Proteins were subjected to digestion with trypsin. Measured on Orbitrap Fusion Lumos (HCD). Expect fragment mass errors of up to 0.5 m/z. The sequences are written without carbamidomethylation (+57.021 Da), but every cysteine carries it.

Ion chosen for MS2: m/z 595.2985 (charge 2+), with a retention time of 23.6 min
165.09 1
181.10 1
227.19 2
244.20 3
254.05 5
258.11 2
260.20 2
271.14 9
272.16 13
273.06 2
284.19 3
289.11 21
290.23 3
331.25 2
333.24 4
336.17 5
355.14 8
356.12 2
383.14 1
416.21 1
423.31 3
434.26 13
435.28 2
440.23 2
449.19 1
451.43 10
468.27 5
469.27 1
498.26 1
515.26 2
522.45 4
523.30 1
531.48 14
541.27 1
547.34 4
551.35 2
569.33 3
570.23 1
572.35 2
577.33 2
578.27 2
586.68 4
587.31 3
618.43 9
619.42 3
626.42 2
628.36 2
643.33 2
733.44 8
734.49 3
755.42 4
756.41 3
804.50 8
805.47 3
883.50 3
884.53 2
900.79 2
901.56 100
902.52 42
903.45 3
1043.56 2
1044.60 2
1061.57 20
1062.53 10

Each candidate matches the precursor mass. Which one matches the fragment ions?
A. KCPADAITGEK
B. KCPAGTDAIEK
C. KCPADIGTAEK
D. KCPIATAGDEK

A: KCPADAITGEK. The counts of b and y ions that match are 16 for A, 10 for B, 11 for C and 11 for D.

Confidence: 99%
Ion assignments: 271.14 = b2-H2O | 272.16 = b2-NH3 | 289.11 = b2 | 333.24 = y3 | 434.26 = y4 | 435.28 = y4 iso1 | 451.43 = y9(2+) | 531.48 = y10(2+) | 547.34 = y5 | 572.35 = b5 | 618.43 = y6 | 619.42 = y6 iso1 | 643.33 = b6 | 733.44 = y7 | 734.49 = y7 iso1 | 756.41 = b7 | 804.50 = y8 | 805.47 = y8 iso1 | 883.50 = y9-H2O | 901.56 = y9 | 902.52 = y9 iso1 | 1061.57 = y10 | 1062.53 = y10 iso1